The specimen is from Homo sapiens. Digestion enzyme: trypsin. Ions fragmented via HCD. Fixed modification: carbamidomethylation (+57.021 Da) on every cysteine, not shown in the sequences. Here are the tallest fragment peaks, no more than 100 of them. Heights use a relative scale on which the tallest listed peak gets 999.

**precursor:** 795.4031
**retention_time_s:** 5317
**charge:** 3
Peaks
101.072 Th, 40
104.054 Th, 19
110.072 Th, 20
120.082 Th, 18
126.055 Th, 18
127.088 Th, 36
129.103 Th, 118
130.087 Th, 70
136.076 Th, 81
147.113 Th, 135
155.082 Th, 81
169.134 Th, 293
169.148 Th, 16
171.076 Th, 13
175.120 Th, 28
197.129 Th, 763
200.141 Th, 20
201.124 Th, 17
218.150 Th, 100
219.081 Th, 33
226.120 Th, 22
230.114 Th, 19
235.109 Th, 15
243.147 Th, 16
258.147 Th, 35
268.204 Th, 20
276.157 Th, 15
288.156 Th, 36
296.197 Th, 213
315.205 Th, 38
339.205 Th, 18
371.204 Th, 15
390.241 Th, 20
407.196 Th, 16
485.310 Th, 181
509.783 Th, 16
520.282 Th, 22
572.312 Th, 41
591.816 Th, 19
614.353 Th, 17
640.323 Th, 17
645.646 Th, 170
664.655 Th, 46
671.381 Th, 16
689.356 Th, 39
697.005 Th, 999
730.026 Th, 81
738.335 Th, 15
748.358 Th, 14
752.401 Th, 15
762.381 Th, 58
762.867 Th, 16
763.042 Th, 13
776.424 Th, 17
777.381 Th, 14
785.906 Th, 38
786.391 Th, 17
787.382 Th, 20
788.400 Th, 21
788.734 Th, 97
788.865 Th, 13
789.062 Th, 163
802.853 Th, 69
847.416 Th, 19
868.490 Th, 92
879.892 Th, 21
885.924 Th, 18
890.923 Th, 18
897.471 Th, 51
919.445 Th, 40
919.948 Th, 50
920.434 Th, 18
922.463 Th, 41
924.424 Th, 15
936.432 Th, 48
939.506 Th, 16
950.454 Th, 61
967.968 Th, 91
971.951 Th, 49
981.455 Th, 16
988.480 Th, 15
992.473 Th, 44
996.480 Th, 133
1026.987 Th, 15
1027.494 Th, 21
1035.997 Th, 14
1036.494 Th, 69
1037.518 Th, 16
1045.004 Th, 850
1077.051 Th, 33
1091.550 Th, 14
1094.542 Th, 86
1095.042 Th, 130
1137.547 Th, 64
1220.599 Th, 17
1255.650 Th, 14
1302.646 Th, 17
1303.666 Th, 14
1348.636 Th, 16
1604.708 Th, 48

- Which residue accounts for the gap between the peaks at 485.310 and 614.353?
  The gap amounts to 129.043; the matching residue is glutamate (E) at residue mass 129.043.

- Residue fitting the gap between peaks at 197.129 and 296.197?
  Difference 99.068, in line with valine (V) (residue mass 99.068).

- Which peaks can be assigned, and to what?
  147.113 -> y1 +K, 218.150 -> y2 +A, 485.310 -> y5 +PGL, 614.353 -> y6 +E, 897.471 -> y9 +GPE, 591.816 -> y11²⁺ +RE, 847.416 -> y17²⁺, 890.923 -> y18²⁺ +S, 967.968 -> y20²⁺ +PG, 996.480 -> y21²⁺ +G, 1045.004 -> y22²⁺ +P, 697.005 -> y22³⁺, 1094.542 -> y23²⁺ +V, 730.026 -> y23³⁺, 762.381 -> y24³⁺ +P, 197.129 -> b2 +VP, 296.197 -> b3 +V, 885.924 -> b19²⁺, 950.454 -> b20²⁺ +E, 1027.494 -> b22²⁺ +PG, 129.103 -> y1-H2O, 130.087 -> y1-NH3, 200.141 -> y2-H2O, 201.124 -> y2-NH3, 1035.997 -> y22-H2O²⁺, 1036.494 -> y22-NH3²⁺, 169.134 -> a2, 268.204 -> a3, 127.088 -> internal PG-CO, 155.082 -> internal PG, 339.205 -> internal PGLA, 1095.042 -> y23²⁺ isotope

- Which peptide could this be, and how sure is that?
  VPVPGPGSGGNGPEREGPEEPGLAK (99%)